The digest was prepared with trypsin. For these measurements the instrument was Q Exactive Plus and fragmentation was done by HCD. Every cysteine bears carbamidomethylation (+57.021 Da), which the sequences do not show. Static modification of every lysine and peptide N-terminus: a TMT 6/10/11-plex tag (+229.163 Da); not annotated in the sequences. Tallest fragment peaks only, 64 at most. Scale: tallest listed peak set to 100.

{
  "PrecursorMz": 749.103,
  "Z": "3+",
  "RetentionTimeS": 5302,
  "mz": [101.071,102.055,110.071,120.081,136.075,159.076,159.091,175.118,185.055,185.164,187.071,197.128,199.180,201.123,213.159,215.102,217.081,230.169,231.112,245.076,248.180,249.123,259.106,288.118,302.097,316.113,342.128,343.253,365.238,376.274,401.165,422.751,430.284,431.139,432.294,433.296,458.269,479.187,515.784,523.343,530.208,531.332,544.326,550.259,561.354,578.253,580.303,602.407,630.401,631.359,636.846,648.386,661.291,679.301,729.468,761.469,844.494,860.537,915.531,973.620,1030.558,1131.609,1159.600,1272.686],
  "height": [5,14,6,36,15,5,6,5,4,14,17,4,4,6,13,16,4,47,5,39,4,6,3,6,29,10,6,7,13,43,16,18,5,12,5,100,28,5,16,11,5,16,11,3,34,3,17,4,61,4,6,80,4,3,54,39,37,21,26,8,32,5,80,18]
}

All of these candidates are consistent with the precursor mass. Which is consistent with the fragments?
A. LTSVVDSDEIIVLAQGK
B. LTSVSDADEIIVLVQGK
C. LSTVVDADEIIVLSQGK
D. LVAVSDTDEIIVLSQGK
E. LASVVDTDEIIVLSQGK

Answer: C
Count the b and y ions that match: 8 for A, 6 for B, 17 for C, 12 for D and 12 for E.

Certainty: near certain
Interpreted peaks: {"y1": 376.274, "y2": 433.296, "y3": 561.354, "y4": 648.386, "y5": 761.469, "y6": 860.537, "y7": 973.620, "b1": 343.253, "b2": 430.284, "b3": 531.332, "b4": 630.401, "b5": 729.468, "b6": 844.494, "b7": 915.531, "b8": 1030.558, "b9": 1159.600, "b10": 1272.686, "y3-NH3": 544.326, "y4-NH3": 631.359, "a4": 602.407, "a9": 1131.609, "int. DA-CO": 159.076, "int. IV-CO": 185.164, "int. DA": 187.071, "int. TV": 201.123, "int. IV": 213.159, "int. VD": 215.102, "int. DE-CO": 217.081, "int. DE": 245.076, "int. DAD": 302.097, "int. ADE": 316.113, "int. VDAD": 401.165, "int. DADE": 431.139, "Q immonium": 101.071, "E immonium": 102.055, "cleaved tag": 230.169}